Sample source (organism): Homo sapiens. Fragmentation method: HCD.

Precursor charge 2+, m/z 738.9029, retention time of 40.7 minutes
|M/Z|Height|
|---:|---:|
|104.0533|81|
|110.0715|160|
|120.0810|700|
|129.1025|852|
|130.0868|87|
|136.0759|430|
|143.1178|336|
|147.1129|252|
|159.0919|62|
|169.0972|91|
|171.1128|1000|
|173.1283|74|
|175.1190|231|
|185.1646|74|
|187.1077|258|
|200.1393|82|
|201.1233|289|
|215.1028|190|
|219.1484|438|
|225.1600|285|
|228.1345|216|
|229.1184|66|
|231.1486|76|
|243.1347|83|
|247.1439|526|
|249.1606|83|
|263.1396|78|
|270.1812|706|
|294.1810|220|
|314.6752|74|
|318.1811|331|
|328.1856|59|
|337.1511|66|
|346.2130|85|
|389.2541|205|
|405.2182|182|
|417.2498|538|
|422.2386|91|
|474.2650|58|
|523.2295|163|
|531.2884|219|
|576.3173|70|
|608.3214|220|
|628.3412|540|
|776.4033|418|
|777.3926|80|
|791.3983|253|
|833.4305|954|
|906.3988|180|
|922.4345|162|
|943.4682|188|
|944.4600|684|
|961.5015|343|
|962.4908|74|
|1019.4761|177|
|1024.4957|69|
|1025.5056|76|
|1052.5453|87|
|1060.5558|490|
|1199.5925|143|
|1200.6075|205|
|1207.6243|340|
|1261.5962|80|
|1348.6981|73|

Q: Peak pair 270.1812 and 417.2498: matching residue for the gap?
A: The separation is 147.0686, consistent with phenylalanine (F) at residue mass 147.0684.

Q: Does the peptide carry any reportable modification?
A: No, there is none to report.

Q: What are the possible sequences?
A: VAVFVQGPAWQFK
How sure: 99%
Close rivals: none close

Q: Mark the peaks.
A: 120.0810 imm. F, 129.1025 y1-H2O, 130.0868 y1-NH3, 143.1178 a2, 147.1129 y1, 159.0919 imm. W, 169.0972 int(PA), 171.1128 b2, 200.1393 int(VQ-CO), 219.1484 int(VF-CO), 228.1345 int(VQ), 247.1439 int(VF), 270.1812 b3, 294.1810 y2, 318.1811 int(AVF), 346.2130 int(VFV), 389.2541 a4, 417.2498 b4, 422.2386 y3, 608.3214 y4, 776.4033 y6, 833.4305 y7, 944.4600 y8-NH3, 1060.5558 y9, 1207.6243 y10

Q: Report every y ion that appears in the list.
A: y1, y2, y3, y4, y6, y7, y9 and y10.

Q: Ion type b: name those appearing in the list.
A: b2, b3 and b4.